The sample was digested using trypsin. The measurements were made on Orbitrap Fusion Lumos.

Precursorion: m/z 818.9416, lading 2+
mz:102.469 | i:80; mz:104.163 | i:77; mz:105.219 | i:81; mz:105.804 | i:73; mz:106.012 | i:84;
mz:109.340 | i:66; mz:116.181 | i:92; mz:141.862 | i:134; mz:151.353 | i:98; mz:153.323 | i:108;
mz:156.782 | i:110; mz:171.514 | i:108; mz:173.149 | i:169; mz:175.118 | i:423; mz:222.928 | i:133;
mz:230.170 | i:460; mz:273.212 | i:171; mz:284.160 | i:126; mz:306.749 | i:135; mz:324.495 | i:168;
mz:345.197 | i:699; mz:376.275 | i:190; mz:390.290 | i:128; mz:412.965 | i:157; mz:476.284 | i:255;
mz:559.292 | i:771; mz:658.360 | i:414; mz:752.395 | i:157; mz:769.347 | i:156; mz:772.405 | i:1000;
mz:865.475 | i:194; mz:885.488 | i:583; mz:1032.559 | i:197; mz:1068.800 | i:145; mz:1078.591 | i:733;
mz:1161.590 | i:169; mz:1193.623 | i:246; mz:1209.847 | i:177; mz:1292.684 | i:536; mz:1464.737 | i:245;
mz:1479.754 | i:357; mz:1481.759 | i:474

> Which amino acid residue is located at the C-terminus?
R (arginine).

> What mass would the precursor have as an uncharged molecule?
1635.869 Da, where the mass equals 2 times (m/z − 1.00728).

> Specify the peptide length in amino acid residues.
12 residues in total.

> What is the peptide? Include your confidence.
{"(tmt)-DVDVNLFESTIR": "very strong"}

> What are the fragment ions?
b5: 772.405
b3: 559.292
y9: 1078.591
b1: 345.197
b6: 885.488
y11: 1292.684
whole tag: 230.170
y1: 175.118
b4: 658.360
y4: 476.284
y10: 1193.623
b7: 1032.559
y7: 865.475
b8: 1161.590
y6: 752.395

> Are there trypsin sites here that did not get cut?
No missed sites.

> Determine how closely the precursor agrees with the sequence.
Theory gives m/z 818.9408; the error is then +1.0 ppm.

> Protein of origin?
alpha-1,2-Mannosidase (LOC119873342, A0A8C0SEY8), residues 554 to 565; the same sequence is also encoded elsewhere (other genes: 3).